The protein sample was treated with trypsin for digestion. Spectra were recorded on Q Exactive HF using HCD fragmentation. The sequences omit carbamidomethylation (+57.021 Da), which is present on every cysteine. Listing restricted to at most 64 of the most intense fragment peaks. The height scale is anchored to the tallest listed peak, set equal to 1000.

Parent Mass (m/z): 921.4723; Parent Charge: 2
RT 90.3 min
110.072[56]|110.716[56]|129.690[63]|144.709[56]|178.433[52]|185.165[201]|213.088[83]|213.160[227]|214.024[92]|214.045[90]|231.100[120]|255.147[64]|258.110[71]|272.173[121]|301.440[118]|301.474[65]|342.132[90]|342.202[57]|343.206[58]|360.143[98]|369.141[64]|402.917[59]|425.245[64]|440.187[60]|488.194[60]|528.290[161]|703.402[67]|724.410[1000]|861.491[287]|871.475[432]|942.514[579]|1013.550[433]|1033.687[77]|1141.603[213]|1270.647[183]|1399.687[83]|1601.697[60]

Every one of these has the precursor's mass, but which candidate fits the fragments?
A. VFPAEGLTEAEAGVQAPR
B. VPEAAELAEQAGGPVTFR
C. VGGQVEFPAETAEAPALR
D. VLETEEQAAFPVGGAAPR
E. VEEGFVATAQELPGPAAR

D, sequence VLETEEQAAFPVGGAAPR. Matched b and y ions stand at 2 for A, 0 for B, 0 for C, 12 for D and 0 for E.

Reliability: 99%
Fragment annotation:
185.165	a2
213.160	b2
255.147	y2-NH3
258.110	internal EQ
272.173	y2
342.202	b3
343.206	y3
425.245	b4-H2O
488.194	internal TEEQ
528.290	y6
724.410	y8
871.475	y9
942.514	y10
1013.550	y11
1141.603	y12
1270.647	y13
1399.687	y14